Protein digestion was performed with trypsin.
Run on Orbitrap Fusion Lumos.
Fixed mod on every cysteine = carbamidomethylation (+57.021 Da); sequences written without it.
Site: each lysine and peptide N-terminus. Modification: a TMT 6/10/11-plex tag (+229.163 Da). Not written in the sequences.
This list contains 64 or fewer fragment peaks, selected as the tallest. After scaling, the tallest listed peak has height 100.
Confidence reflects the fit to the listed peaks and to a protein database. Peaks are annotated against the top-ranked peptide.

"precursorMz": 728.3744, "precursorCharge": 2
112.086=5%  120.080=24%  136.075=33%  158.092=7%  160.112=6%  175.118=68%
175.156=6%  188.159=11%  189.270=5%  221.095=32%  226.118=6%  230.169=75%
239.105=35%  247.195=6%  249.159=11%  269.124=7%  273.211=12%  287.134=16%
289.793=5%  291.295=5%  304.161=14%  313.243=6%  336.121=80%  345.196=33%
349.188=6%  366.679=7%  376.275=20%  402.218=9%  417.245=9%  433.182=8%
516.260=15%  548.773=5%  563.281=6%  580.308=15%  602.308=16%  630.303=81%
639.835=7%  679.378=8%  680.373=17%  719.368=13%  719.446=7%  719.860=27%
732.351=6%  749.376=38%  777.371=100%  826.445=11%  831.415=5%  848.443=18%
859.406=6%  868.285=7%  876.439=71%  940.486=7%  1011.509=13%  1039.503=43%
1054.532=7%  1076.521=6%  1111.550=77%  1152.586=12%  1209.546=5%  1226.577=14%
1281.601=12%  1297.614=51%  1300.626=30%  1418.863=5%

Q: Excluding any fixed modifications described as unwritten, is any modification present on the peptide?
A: No, there is none to report.

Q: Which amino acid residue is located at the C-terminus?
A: R, that is, arginine.

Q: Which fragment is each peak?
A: 175.118 (y1), 304.161 (y2), 417.245 (y3), 580.308 (y4), 679.378 (y5), 826.445 (y6), 940.486 (y7), 1054.532 (y8), 1111.550 (y9), 345.196 (b1), 402.218 (b2), 516.260 (b3), 630.303 (b4), 777.371 (b5), 876.439 (b6), 1039.503 (b7), 1152.586 (b8), 158.092 (y1-NH3), 287.134 (y2-NH3), 563.281 (y4-NH3), 859.406 (b6-NH3), 602.308 (a4), 749.376 (a5), 848.443 (a6), 1011.509 (a7), 719.368 (prec-H2O 2+), 719.860 (prec-NH3 2+), 433.182 (internal GNNF), 112.086 (immonium R-NH3), 120.080 (immonium F), 136.075 (immonium Y), 230.169 (cleaved tag)

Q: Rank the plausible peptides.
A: DGNNFVYIER 99%

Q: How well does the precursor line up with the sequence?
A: Error -1.0 ppm vs. calculated m/z 728.3751.